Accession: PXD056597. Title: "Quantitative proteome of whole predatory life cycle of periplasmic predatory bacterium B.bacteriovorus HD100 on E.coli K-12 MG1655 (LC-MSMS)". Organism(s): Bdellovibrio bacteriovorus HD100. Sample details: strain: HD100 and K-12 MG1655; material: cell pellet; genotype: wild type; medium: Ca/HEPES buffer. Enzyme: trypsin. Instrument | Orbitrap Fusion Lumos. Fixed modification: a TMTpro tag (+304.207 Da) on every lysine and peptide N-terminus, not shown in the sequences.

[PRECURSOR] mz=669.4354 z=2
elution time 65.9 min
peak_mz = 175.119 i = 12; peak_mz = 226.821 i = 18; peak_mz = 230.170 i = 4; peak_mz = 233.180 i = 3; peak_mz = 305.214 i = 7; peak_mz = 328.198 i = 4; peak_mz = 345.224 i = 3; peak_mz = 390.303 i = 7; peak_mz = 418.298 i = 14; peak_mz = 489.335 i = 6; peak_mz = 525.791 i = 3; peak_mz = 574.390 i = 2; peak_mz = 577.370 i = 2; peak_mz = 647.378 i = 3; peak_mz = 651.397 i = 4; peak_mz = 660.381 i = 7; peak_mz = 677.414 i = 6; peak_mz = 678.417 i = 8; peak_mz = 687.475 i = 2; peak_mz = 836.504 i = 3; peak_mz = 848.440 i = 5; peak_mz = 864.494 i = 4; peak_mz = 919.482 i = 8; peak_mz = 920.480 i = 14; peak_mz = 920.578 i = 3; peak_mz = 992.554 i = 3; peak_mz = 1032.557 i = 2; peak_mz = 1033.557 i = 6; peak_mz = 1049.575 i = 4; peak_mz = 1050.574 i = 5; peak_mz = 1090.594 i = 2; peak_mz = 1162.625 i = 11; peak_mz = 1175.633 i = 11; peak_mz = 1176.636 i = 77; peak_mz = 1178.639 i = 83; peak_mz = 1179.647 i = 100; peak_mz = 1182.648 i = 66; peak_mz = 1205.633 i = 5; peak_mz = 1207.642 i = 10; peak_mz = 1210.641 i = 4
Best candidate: LVGIAEK, strong
Chemical formula: C49[13C]14H110N10[15N]4O16
Share of listed intensity explained: 7%
Bonds covered: 3 of 6
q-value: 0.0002
Observed mass: 1336.856 Da
Order not fixed by the main ion series: V2-G3, A5-K7
Matched peaks: 651.40 (y3), 920.58 (y6), 418.30 (b1), 574.39 (b3), 687.48 (b4), 390.30 (a1), 305.21 (whole tag)